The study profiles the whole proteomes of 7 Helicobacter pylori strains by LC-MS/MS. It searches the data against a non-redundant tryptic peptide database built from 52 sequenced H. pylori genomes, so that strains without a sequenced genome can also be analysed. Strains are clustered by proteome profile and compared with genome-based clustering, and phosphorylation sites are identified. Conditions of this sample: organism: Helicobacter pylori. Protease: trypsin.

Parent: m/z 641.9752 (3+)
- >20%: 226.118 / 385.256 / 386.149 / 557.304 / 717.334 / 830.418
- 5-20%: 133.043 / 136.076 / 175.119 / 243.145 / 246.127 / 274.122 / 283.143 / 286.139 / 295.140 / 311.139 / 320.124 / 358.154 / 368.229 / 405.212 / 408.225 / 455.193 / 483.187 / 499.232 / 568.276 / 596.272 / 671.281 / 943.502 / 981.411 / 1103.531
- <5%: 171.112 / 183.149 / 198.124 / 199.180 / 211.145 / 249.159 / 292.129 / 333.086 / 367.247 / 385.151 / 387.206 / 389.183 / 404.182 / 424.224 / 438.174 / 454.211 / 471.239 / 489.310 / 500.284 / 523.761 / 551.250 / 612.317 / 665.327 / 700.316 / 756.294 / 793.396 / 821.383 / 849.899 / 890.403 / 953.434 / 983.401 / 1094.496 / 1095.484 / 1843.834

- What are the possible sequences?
  IGDFYPQC[+57.0215]LLC[+57.0215]GDPLR, 0.99

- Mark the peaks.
  385.256  y3
717.334  y6
830.418  y7
226.118  internal PQ
386.149  internal PQC[+57.0215]
557.304  y5
133.043  immonium C(cam)
1103.531  y9
175.119  y1
596.272  b5
286.139  b3
136.076  immonium Y
943.502  y8
499.232  internal PQC[+57.0215]L
368.229  y3-NH3
568.276  a5
320.124  internal GDF
311.139  internal FY
283.143  internal FY-CO
483.187  internal GDFY
981.411  b8
246.127  internal C[+57.0215]L-CO
274.122  internal C[+57.0215]L
171.112  b2
387.206  internal C[+57.0215]LL
333.086  internal C[+57.0215]GD
183.149  internal PL-CO
821.383  b7
612.317  internal PQC[+57.0215]LL
211.145  internal PL
500.284  y4
367.247  y3-H2O
198.124  internal PQ-CO
1094.496  b9
389.183  internal YPQ